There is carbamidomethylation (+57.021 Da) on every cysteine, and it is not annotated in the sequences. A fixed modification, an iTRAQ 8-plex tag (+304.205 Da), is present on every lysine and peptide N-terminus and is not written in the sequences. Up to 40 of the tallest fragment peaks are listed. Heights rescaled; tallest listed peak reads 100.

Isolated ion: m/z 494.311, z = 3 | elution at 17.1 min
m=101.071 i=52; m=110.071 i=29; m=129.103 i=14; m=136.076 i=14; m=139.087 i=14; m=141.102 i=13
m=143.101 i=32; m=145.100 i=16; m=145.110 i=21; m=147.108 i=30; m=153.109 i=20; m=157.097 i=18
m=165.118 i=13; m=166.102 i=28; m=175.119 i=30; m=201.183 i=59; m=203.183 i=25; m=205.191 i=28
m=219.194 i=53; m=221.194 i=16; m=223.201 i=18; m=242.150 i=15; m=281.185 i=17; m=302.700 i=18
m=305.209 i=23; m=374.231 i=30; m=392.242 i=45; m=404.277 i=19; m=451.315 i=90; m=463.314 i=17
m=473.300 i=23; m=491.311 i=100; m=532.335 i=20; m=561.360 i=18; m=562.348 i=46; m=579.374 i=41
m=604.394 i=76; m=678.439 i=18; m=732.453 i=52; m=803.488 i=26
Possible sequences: {"SVLQAVQK": 0.45, "SVIQAVQK": 0.45}
I/L variants: identical fragment masses.
Annotation for the leading candidate:
491.311 → b2
451.315 → y1
604.394 → b3
732.453 → b4
101.071 → imm. Q
562.348 → y2-NH3
392.242 → b1
579.374 → y2
803.488 → b5
473.300 → b2-H2O
305.209 → intact tag
678.439 → y3
561.360 → y2-H2O
463.314 → a2
242.150 → int. LQ

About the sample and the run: The digest was prepared with trypsin. The instrument in this experiment was Q Exactive.